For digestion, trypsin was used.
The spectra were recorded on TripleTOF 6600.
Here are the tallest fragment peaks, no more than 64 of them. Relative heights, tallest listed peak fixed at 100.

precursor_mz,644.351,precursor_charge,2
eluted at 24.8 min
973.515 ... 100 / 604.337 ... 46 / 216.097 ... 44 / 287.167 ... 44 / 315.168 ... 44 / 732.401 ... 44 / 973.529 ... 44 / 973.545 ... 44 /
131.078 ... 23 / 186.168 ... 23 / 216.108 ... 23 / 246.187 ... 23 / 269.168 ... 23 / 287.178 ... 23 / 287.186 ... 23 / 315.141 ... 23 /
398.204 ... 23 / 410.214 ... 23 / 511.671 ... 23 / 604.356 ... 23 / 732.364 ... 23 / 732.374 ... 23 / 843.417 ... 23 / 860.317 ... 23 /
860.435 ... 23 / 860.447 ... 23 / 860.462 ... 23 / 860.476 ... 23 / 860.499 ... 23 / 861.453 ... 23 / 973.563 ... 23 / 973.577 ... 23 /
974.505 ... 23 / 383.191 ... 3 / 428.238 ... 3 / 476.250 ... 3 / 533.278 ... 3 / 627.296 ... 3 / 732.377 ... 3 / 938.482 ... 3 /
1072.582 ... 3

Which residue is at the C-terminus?
It is lysine (K).

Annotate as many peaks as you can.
{"246.187": "y(2)", "533.278": "y(5)", "604.337": "y(6)", "732.377": "y(7)", "860.447": "y(8)", "973.529": "y(9)", "1072.582": "y(10)", "216.097": "b(3)", "315.168": "b(4)", "428.238": "b(5)", "843.417": "y(8)-NH3", "131.078": "a(2)", "287.167": "a(4)"}

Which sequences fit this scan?
1. TGGVLQQAGETVK - 0.99

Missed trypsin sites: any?
There are none.

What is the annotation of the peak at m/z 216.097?
That's b(3) at m/z 216.097, in other words the first 3 residues (TGG), charge 1+.

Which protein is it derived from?
Uncharacterized protein (QYE76_016260, A0AAD8U7Z9), residues 158 to 170.

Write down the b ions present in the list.
b3, b4 and b5.